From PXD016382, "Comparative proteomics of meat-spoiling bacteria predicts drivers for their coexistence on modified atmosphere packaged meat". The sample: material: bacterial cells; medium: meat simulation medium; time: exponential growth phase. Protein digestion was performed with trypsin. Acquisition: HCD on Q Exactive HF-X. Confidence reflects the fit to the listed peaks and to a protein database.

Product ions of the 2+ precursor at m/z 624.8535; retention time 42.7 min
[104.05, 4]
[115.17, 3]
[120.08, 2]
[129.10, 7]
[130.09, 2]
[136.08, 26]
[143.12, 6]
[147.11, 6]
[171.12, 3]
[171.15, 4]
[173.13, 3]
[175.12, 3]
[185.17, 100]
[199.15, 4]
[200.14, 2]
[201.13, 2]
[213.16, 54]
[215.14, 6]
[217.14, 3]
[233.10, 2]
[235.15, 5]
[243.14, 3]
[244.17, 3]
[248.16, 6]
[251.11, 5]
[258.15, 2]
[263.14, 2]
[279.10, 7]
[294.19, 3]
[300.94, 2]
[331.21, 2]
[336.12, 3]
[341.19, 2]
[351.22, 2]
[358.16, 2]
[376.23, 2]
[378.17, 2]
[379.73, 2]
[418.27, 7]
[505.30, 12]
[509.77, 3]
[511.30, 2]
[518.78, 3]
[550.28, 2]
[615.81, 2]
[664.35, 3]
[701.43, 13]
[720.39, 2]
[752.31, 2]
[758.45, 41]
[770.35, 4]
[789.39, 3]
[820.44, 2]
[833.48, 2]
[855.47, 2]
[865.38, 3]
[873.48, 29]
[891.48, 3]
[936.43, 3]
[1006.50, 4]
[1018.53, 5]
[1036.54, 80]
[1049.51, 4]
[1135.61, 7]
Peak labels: 185.17 -> a2; 1036.54 -> y10; 213.16 -> b2; 758.45 -> y8; 873.48 -> y9; 136.08 -> imm(Y); 701.43 -> y7; 505.30 -> y5; 279.10 -> int(YD); 1135.61 -> y11; 129.10 -> y1-H2O; 418.27 -> y4; 215.14 -> int(IT); 143.12 -> int(GI-CO); 147.11 -> y1; 248.16 -> y2; 251.11 -> int(YD-CO); 1018.53 -> y10-H2O; 235.15 -> int(VY-CO); 509.77 -> y10-H2O^2+; 336.12 -> int(YDG); 518.78 -> y10^2+; 171.12 -> int(GI); 130.09 -> y1-NH3; 379.73 -> y8^2+; 263.14 -> int(VY); 855.47 -> y9-H2O; 258.15 -> int(SGI); 341.19 -> int(GPVS); 378.17 -> int(VYD); 376.23 -> b3; 351.22 -> y7^2+
Best hit: IVYDGPVSGITK
Reliability: confident
Molecular formula: C57H93N13O18
Monoisotopic mass: 1247.6762 Da
Matched intensity: 84%
Bond coverage: 9 of 11
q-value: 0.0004
Precursor neutral mass: 1247.692 Da
Residues whose order the peaks leave open: P6-V7, G9-I10